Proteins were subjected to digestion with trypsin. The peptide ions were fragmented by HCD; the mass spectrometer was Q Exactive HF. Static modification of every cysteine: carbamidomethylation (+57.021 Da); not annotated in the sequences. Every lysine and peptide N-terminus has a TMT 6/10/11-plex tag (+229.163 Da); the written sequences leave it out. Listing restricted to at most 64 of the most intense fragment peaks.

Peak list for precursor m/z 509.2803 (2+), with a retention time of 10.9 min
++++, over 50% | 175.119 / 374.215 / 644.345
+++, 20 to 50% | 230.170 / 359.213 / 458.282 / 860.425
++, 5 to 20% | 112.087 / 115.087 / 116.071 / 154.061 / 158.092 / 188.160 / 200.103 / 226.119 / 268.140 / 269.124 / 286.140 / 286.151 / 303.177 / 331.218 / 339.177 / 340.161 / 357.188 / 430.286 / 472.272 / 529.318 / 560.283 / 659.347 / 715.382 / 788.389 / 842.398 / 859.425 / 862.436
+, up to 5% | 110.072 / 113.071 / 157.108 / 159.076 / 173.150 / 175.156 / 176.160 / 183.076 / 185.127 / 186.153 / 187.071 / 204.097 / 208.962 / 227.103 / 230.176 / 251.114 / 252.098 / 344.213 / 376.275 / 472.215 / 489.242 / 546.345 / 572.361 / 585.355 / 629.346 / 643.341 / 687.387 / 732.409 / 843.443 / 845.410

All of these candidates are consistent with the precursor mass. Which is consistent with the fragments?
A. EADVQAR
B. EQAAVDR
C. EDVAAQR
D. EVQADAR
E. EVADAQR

Pick E, EVADAQR. Tally of matched b and y ions: 6 for A, 5 for B, 8 for C, 6 for D and 12 for E.

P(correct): 0.99
Peak annotations: 644.345 b4, 175.119 y1, 374.215 y3, 230.170 tag ion, 359.213 b1, 458.282 b2, 529.318 b3, 158.092 y1-NH3, 715.382 b5, 659.347 y6, 331.218 a1, 112.087 imm. R-NH3, 200.103 int(AQ), 286.151 y2-NH3, 430.286 a2, 560.283 y5, 357.188 y3-NH3, 286.140 int(VAD), 303.177 y2, 187.071 int(AD), 157.108 y1-H2O, 687.387 a5, 489.242 y4, 472.215 y4-NH3, 843.443 b6, 159.076 int(AD-CO)